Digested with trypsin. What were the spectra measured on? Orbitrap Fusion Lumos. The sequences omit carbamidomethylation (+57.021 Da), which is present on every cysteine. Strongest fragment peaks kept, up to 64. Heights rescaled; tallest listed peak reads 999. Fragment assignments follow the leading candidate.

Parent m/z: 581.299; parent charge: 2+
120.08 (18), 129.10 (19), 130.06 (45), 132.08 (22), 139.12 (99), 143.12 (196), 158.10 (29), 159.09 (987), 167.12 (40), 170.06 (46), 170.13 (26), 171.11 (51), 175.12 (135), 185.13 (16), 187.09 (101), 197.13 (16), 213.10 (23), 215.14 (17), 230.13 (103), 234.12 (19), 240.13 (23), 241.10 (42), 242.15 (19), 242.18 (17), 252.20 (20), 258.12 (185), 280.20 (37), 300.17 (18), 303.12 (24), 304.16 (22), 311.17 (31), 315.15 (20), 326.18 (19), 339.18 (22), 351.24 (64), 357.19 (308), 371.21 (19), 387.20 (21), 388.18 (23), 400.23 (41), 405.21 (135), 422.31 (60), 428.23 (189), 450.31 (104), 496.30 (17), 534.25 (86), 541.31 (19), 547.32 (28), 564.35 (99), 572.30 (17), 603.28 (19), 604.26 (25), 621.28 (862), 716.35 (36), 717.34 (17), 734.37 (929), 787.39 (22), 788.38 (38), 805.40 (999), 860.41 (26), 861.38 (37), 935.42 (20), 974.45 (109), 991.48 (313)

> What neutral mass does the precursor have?
That works out to 1160.583 Da: (m/z − 1.00728) × 2.

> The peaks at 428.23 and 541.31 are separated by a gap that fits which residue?
The difference is 113.08, which corresponds to leucine or isoleucine (L/I), residue mass 113.08.

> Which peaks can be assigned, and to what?
175.12 is y1 +R | 304.16 is y2 +E | 405.21 is y3 +T | 534.25 is y4 +E | 621.28 is y5 +S | 734.37 is y6 +I | 805.40 is y7 +A | 991.48 is y8 +W | 171.11 is b2 +GL | 357.19 is b3 +W | 428.23 is b4 +A | 541.31 is b5 +I | 387.20 is y3-H2O | 388.18 is y3-NH3 | 603.28 is y5-H2O | 716.35 is y6-H2O | 717.34 is y6-NH3 | 787.39 is y7-H2O | 788.38 is y7-NH3 | 974.45 is y8-NH3 | 339.18 is b3-H2O | 143.12 is a2 | 400.23 is a4 | 185.13 is int AI | 230.13 is int WA-CO | 258.12 is int WA | 300.17 is int LW | 371.21 is int LWA | 159.09 is imm W

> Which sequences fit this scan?
GLWAISETER
How sure: 0.99

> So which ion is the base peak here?
The peak at m/z 805.40 comes from y7, that is, the last 7 residues (AISETER), charge 1+.

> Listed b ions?
b2, b3, b4 and b5.

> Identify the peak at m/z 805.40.
The ion observed at m/z 805.40 is y7. It represents the last 7 residues (AISETER), charge 1+.